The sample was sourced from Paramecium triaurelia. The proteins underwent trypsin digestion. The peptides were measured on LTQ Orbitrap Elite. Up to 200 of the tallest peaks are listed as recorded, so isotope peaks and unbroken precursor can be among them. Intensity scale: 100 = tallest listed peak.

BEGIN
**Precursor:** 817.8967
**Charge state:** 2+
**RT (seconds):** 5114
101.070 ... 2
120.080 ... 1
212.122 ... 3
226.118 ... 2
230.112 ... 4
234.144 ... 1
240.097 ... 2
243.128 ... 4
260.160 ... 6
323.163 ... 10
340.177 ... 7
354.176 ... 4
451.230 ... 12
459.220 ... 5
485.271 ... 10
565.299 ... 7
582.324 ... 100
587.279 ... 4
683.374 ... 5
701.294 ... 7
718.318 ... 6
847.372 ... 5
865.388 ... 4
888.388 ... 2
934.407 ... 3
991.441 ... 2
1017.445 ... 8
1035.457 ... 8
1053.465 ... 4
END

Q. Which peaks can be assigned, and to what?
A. 260.160 = y(2) +QL | 485.271 = y(4) +PQ | 582.324 = y(5) +P | 683.374 = y(6) +T | 230.112 = b(2) +QT | 459.220 = b(4) +QT | 587.279 = b(5) +Q | 718.318 = b(6) +M | 865.388 = b(7) +F | 1053.465 = b(9) +ST | 565.299 = y(5)-NH3 | 701.294 = b(6)-NH3 | 847.372 = b(7)-H2O | 934.407 = b(8)-H2O | 1035.457 = b(9)-H2O | 101.070 = a(1) | 226.118 = int PQ | 354.176 = int PQQ | 451.230 = int PPQQ | 120.080 = Imm-F

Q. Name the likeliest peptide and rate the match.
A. QTQTQMFSTPPQQL (prob. 0.99)